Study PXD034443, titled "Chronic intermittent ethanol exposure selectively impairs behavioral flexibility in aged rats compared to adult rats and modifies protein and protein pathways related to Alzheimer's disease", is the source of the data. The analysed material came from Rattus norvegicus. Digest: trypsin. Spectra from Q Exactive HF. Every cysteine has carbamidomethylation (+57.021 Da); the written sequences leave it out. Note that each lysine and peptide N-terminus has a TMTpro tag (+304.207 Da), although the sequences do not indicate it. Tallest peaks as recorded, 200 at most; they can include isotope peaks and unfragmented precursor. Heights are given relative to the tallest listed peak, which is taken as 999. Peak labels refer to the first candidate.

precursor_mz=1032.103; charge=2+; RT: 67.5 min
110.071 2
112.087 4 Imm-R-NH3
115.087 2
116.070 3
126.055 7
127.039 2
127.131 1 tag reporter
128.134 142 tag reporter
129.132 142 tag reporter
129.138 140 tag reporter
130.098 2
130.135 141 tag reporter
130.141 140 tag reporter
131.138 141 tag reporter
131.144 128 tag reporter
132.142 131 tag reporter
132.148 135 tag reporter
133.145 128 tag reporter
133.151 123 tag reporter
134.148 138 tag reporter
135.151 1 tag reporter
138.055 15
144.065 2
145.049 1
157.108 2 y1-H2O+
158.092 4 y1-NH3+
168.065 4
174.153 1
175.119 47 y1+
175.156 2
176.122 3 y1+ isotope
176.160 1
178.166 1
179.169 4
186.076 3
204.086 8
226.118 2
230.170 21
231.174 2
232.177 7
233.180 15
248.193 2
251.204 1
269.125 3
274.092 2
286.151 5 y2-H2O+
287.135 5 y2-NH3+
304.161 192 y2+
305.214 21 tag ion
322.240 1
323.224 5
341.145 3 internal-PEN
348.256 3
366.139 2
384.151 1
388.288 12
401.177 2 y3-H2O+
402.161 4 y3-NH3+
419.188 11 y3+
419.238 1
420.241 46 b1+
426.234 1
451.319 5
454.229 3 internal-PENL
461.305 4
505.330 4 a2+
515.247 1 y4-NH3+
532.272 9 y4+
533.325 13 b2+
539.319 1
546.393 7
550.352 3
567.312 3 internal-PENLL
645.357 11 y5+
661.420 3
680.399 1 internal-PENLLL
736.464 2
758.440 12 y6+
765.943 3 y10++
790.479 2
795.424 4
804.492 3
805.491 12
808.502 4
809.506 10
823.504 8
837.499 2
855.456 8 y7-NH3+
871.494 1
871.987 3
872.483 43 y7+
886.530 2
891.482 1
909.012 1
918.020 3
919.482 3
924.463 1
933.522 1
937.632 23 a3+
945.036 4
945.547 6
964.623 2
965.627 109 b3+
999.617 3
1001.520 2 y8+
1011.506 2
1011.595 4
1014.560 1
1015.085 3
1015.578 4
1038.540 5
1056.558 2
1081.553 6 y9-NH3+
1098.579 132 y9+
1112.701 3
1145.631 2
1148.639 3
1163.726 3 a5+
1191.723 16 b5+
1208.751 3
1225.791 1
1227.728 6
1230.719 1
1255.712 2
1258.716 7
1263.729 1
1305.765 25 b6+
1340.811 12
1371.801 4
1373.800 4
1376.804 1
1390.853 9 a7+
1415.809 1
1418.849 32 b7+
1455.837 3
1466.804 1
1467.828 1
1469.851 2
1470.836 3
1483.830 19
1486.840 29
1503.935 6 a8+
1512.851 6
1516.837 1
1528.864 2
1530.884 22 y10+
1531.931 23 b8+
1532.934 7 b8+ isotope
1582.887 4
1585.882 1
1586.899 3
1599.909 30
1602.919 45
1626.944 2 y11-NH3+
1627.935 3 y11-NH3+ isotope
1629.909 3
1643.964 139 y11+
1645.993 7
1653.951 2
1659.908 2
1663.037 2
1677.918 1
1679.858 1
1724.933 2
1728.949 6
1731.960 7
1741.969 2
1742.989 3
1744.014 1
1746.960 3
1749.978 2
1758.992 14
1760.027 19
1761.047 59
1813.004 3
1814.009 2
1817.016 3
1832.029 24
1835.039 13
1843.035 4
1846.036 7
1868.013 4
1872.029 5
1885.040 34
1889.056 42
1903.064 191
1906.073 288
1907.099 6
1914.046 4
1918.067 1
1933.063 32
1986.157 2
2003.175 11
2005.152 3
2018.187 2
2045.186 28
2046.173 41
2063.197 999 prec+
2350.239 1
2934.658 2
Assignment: DLKPENLLLDER (90%); alternatively DIKPENLLLDER (5%)
I/L variants: identical fragment masses.
PTMs: only the fixed ones; Chemical formula: C79[13C]14H157N19[15N]4O28; Explained intensity: 73%; Bond coverage: 11 of 11; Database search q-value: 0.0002; Neutral mass: 2062.191 Da